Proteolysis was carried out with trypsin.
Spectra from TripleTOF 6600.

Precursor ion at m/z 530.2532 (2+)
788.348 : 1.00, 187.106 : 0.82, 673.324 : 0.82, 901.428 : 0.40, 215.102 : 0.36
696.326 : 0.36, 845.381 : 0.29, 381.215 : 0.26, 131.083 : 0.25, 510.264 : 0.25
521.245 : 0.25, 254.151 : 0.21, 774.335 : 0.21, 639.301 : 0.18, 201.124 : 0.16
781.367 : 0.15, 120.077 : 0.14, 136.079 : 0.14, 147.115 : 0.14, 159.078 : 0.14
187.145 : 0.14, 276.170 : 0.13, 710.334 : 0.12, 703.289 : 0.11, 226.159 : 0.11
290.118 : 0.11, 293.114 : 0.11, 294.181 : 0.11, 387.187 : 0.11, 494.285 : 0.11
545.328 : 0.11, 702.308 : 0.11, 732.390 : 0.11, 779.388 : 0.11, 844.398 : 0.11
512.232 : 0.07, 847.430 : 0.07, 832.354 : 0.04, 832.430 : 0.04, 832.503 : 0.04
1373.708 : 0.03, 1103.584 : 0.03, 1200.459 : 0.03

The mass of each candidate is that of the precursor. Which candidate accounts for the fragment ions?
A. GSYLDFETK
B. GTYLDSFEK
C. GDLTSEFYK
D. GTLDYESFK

The answer is D.

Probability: 0.99
Identified fragments: y6 (788.348), y5 (673.324), y7 (901.428), y3 (381.215), a2 (131.083), y4 (510.264), p-H2O++ (521.245), b3-H2O (254.151), imm. Y (136.079), y1 (147.115), b2 (159.078), y2-H2O (276.170), int(YE) (293.114), y2 (294.181), b4 (387.187)